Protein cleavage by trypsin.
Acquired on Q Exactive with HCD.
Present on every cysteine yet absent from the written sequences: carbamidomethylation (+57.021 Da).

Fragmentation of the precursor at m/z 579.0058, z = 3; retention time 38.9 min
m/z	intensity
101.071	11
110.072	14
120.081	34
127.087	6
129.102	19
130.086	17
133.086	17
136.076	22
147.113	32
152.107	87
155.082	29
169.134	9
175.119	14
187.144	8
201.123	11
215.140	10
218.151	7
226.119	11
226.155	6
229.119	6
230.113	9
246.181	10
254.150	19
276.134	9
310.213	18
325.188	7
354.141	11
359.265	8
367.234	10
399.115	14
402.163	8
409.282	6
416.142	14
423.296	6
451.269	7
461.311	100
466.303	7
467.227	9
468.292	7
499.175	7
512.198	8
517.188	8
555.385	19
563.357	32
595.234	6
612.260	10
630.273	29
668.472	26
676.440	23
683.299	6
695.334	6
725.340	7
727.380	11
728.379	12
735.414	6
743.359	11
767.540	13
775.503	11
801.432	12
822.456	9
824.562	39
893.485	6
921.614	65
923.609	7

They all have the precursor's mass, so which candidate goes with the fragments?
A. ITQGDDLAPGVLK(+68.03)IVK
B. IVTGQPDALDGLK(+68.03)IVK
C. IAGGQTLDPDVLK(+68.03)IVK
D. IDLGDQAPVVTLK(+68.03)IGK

The answer is A. b and y ion matches: 12 for A, 5 for B, 6 for C and 2 for D.

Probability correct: 99%
What each peak is:
461.311  y8^2
921.614  y8
824.562  y7
563.357  int PGVLK(+68.03)
147.113  y1
630.273  b6
668.472  y5
676.440  int PGVLK(+68.03)I
129.102  y1-18
254.150  int PGV
555.385  y4
130.086  y1-17
416.142  int QGDD
767.540  y6
101.071  immonium Q
226.119  int APG
743.359  b7
215.140  b2
367.234  int PGVL
246.181  y2
612.260  b6-18
402.163  int TQGD
187.144  a2
359.265  y3
325.188  b3-18
466.303  int GVLK(+68.03)
725.340  b7-18
409.282  int VLK(+68.03)
423.296  int LK(+68.03)I